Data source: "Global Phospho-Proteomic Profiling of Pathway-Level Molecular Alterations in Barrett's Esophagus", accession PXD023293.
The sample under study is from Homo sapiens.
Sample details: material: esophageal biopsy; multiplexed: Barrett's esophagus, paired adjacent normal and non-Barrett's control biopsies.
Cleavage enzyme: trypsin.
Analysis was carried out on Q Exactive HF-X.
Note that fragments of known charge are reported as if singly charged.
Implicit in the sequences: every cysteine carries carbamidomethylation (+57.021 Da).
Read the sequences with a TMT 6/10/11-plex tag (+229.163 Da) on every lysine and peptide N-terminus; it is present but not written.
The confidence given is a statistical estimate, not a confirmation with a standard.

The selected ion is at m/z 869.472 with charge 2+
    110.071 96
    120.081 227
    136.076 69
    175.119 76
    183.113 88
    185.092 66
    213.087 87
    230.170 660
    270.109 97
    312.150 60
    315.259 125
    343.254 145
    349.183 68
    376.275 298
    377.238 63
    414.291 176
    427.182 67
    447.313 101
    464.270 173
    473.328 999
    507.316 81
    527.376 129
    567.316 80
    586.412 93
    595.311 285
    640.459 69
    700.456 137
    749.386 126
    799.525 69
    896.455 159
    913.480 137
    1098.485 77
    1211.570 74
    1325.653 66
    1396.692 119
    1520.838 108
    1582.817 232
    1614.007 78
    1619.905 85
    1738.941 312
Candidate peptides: {"IALLSYSPWESSR": 0.99}
PTMs: only the fixed ones; Molecular formula: C77[13C]4H125N18[15N]O23; Explained intensity: 27%; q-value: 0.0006; Source protein: Collagen alpha-5(VI) chain (COL6A5, A8TX70); Position in protein: 2008-2020; Organism: Homo sapiens; Observed mass: 1736.929 Da
Annotation: imm(Y) = 136.076, y1+ = 175.119, whole tag = 230.170, a1+ = 315.259, b1+ = 343.254, y3+ = 349.183, b2+ = 414.291, b3+ = 527.376, b4+ = 640.459, y9+ = 1098.485, y10+ = 1211.570